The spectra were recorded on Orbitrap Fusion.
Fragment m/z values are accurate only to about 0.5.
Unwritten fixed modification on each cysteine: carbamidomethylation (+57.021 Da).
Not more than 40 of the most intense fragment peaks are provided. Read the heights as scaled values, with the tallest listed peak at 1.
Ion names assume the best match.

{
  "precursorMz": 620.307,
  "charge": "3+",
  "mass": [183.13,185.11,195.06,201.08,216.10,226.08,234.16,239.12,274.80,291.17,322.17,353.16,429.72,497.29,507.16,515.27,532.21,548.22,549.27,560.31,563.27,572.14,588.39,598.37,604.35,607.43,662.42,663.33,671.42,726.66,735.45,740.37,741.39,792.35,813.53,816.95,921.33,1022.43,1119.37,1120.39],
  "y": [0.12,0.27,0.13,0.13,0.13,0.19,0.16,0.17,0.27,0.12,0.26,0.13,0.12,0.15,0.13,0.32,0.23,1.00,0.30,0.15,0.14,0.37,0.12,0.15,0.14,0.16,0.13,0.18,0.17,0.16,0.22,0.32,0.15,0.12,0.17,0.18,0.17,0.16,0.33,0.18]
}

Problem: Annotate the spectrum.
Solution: 185.11 -> y(1); 216.10 -> b(2)-H2O; 226.08 -> y(3)²⁺; 234.16 -> b(2); 274.80 -> y(4)²⁺; 322.17 -> y(2); 497.29 -> b(5)-H2O; 515.27 -> b(5); 548.22 -> y(4); 549.27 -> y(4) isotope; 560.31 -> y(9)²⁺; 663.33 -> y(5); 740.37 -> b(7); 741.39 -> b(7) isotope; 792.35 -> y(6); 813.53 -> y(14)²⁺; 921.33 -> y(7); 1022.43 -> y(8); 1119.37 -> y(9); 1120.39 -> y(9) isotope

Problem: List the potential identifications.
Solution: {"K[Label:13C(6)15N(2)]PPPSPQPTEEDPEHR[Label:13C(6)15N(4)]": "99%"}

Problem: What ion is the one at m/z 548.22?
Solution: Identity of m/z 548.22: y(4) - the last 4 residues (PEHR), charge 1+.